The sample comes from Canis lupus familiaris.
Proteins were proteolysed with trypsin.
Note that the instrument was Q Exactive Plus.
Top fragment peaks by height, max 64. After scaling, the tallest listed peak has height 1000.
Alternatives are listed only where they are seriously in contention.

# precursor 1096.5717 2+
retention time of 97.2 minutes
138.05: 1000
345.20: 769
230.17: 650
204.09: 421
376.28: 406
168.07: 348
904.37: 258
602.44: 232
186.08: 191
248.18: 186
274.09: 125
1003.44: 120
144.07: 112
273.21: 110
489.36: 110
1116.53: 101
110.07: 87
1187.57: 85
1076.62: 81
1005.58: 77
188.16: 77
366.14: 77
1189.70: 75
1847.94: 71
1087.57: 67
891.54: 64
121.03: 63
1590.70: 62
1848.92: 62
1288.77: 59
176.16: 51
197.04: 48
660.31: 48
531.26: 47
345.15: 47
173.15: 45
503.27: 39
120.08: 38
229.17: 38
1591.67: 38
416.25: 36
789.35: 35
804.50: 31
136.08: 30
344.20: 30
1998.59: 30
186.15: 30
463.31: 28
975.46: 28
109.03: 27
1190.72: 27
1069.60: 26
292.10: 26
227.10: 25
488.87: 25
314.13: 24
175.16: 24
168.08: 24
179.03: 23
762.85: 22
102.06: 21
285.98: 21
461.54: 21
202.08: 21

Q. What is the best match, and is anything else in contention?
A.
1) (+229.16)-N(+0.98)GEEEDVLANSSDLLK(+229.16) (near certain)

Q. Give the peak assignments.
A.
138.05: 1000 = none
345.20: 769 = b1
230.17: 650 = intact tag
204.09: 421 = none
376.28: 406 = y1
168.07: 348 = none
904.37: 258 = b6
602.44: 232 = y3
186.08: 191 = none
248.18: 186 = none
274.09: 125 = none
1003.44: 120 = b7
144.07: 112 = none
273.21: 110 = none
489.36: 110 = y2
1116.53: 101 = b8
110.07: 87 = none
1187.57: 85 = b9
1076.62: 81 = y8
1005.58: 77 = y7
188.16: 77 = none
366.14: 77 = none
1189.70: 75 = y9
1847.94: 71 = y15
1087.57: 67 = prec-H2O(2+)
891.54: 64 = y6
121.03: 63 = none
1590.70: 62 = b13
1848.92: 62 = none
1288.77: 59 = y10
176.16: 51 = none
197.04: 48 = none
660.31: 48 = b4
531.26: 47 = b3
345.15: 47 = none
173.15: 45 = none
503.27: 39 = a3
120.08: 38 = none
229.17: 38 = none
1591.67: 38 = none
416.25: 36 = none
789.35: 35 = b5
804.50: 31 = y5
136.08: 30 = none
344.20: 30 = none
1998.59: 30 = none
186.15: 30 = none
463.31: 28 = none
975.46: 28 = none
109.03: 27 = none
1190.72: 27 = none
1069.60: 26 = none
292.10: 26 = none
227.10: 25 = none
488.87: 25 = none
314.13: 24 = none
175.16: 24 = none
168.08: 24 = none
179.03: 23 = none
762.85: 22 = none
102.06: 21 = Imm-E
285.98: 21 = none
461.54: 21 = none
202.08: 21 = none

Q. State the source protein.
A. Proenkephalin-A (A0A8C0TW28), residues 396 to 411 (not unique: other genes encoding it, 2).

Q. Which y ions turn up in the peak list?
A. y1, y2, y3, y5, y6, y7, y8, y9, y10 and y15.